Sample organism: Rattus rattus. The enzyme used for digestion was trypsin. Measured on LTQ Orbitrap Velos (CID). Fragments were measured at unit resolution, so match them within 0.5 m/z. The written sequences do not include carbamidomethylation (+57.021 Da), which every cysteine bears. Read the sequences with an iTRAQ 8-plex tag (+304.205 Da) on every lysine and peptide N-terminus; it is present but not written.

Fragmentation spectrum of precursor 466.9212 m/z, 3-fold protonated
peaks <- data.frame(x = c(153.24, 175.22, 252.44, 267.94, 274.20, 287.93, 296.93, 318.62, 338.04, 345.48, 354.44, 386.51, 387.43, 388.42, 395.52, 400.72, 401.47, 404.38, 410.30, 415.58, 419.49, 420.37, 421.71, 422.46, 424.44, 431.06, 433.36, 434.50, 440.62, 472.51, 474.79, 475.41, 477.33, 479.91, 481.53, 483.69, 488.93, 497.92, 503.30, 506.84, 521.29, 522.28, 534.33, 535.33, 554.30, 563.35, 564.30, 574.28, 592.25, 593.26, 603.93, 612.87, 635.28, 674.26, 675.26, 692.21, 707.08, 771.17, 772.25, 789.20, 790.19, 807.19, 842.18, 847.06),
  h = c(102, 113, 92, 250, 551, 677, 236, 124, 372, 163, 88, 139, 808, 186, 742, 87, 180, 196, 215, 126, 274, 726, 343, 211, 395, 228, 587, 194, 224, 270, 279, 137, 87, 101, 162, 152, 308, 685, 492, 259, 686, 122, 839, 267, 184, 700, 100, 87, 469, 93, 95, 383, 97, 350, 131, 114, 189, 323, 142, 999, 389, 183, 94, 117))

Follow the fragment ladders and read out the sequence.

Precursor at m/z 466.9212 and 3+, hence neutral mass 1397.742 Da.

Start at 19.018 (water plus a proton) and follow the y series from the C-terminus:
y1 175.22: +156.20 = R
y2 274.20: +98.98 = V
y3 387.43: +113.23 = L/I
y4 534.33: +146.90 = F
What remains between the final y ion and the whole peptide (MH+)? 864.42 = a gap that fits K(+304.21) + Q, after taking off the terminal +304.21 (order open)

b series, reading in from the N-terminus, initial value a proton (1.007):
b1 420.37: +419.36 = D with the terminal +304.21
b2 521.29: +100.92 = T
b3 592.25: +70.96 = A

From b 592.25, y 534.33 and the neutral mass: 273.18 = a gap that fits C(+57.02) + L/I, or S + W (order open)

Result: DTA[273.18]FLVR, incomplete where a mass is shown. Read L as L or I.

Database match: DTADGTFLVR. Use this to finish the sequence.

273.18: DGT, 273.096 by calculation
The whole peptide comes to 1397.746 Da, against 1397.742 measured.

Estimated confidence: confident, 99%
Peak labels:
ion	m/z
y1	175.22
y2	274.20
y3	387.43
y4	534.33
y7++	404.38
b1	420.37
b2	521.29
b3	592.25
b6++	433.36
b7++	506.84
b8++	563.35
b9++	612.87
b2-H2O	503.30
b3-H2O	574.28
b6-H2O++	424.44
b7-H2O++	497.92
b8-H2O++	554.30
b9-H2O++	603.93
y3 M+1	388.42
b2 M+1	522.28
y4 M+1	535.33
b3 M+1	593.26